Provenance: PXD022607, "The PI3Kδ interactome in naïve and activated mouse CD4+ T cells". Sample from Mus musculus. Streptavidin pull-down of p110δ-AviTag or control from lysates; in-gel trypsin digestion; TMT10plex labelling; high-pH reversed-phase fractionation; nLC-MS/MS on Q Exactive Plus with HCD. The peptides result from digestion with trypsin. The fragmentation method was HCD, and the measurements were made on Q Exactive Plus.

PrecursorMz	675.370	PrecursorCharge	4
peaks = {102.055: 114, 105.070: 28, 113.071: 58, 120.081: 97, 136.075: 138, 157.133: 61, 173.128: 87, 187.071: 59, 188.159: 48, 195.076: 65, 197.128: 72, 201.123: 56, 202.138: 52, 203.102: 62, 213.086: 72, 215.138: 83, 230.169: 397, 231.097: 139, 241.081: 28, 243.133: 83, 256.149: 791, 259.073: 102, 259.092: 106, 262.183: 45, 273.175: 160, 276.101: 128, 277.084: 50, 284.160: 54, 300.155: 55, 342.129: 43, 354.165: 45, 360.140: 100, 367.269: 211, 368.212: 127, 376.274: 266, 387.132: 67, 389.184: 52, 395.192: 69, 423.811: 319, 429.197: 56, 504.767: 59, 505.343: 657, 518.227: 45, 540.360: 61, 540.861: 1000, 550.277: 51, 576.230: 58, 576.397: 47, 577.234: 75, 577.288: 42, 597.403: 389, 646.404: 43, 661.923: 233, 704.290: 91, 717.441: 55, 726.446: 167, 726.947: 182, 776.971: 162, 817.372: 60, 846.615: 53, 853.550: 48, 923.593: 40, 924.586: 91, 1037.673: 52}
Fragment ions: 540.86 y5++ | 505.34 y4++ | 230.17 whole tag | 597.40 y6++ | 423.81 y3++ | 376.27 y1+ | 661.92 y7++ | 367.27 y2++ | 726.95 y8++ iso1 | 726.45 y8++ | 776.97 y9++ | 231.10 int. TE | 136.08 immonium Y | 276.10 int. M[Oxidation]Q | 102.06 immonium E | 259.09 int. EE | 259.07 int. EM[Oxidation]-H2O | 360.14 int. TEE | 704.29 b6+ | 173.13 int. SL-CO | 215.14 int. LT | 243.13 int. LE | 213.09 int. TE-H2O | 197.13 int. LT-H2O | 203.10 int. TE-CO | 817.37 b7+ | 187.07 b2+ | 576.23 b5+ | 429.20 b4+ | 201.12 int. SL | 300.16 b3+ | 717.44 y8-H2O++ | 846.62 y3+ | 389.18 int. M[Oxidation]QI | 277.08 int. EM[Oxidation] | 518.23 int. LEM[Oxidation]Q | 342.13 int. TEE-H2O | 241.08 int. EE-H2O
Proposed sequence: ADLEM[Oxidation]QIESLTEELAYLK[TMT6plex]K[TMT6plex]
Certainty: confident
Matched intensity: 72%
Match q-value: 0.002
Organism: Homo sapiens
Precursor neutral mass: 2697.451 Da
Residues whose order the peaks leave open: A1-D2, E8-L10